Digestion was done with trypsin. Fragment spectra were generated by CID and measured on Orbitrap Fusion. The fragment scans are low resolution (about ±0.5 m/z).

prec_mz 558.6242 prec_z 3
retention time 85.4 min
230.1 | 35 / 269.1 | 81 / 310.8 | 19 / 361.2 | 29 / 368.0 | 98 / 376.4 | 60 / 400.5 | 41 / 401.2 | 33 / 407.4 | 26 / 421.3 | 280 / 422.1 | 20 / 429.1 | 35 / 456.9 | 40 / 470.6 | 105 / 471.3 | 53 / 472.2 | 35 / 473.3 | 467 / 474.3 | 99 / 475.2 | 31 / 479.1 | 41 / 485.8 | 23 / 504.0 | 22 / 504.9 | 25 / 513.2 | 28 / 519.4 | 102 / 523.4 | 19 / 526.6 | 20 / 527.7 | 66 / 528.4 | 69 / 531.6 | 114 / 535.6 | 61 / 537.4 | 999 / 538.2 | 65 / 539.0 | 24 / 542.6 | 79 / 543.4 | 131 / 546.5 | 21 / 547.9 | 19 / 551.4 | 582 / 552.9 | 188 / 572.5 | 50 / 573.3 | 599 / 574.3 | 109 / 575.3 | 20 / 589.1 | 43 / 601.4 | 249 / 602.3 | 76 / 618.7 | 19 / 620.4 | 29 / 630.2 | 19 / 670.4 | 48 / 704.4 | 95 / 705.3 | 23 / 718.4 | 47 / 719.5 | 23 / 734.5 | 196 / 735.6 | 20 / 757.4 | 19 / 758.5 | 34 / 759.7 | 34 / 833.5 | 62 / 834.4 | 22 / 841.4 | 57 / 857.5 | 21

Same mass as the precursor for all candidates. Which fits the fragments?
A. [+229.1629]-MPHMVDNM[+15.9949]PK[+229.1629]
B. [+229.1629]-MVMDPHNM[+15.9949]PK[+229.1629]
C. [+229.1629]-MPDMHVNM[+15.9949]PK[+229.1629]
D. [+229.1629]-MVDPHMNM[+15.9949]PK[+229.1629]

It is C, [+229.1629]-MPDMHVNM[+15.9949]PK[+229.1629].

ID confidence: confident
Ion assignments:
361.2: b1
368.0: y7 3+ or y4 2+
376.4: y1
421.3: b5 2+
470.6: b6 2+
473.3: y2
474.3: y2 isotope
485.8: y6 2+
551.4: y7 2+
552.9: p-H2O 3+
573.3: b3
574.3: b3 isotope
601.4: b8 2+
620.4: y3
704.4: b4
705.3: b4 isotope
734.5: y4
735.6: y4 isotope
833.5: y5
834.4: y5 isotope
841.4: b5